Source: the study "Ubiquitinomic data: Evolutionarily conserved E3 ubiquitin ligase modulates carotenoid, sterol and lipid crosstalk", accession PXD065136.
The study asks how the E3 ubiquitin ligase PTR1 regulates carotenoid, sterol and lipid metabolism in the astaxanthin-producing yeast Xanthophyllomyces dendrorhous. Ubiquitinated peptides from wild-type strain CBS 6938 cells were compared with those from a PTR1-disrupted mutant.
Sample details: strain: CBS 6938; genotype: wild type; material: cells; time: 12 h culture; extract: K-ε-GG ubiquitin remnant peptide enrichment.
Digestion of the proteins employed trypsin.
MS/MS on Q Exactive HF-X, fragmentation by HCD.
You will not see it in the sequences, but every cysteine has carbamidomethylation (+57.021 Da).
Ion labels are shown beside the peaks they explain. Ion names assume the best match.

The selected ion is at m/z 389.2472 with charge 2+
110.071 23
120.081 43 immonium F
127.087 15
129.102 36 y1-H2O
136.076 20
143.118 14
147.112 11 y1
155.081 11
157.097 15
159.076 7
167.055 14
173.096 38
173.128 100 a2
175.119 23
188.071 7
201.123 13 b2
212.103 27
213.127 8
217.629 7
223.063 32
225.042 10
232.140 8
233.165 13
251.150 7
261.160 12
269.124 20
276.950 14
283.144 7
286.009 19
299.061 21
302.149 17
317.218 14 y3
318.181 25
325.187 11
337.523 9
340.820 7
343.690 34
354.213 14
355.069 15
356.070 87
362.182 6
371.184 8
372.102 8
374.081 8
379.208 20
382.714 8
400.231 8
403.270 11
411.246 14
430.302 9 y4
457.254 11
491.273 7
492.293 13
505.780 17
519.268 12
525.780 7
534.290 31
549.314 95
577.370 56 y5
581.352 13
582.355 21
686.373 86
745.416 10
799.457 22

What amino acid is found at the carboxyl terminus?
K = lysine.

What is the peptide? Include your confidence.
SIFLGIK
Chance of being right: 90%
Next best: n/a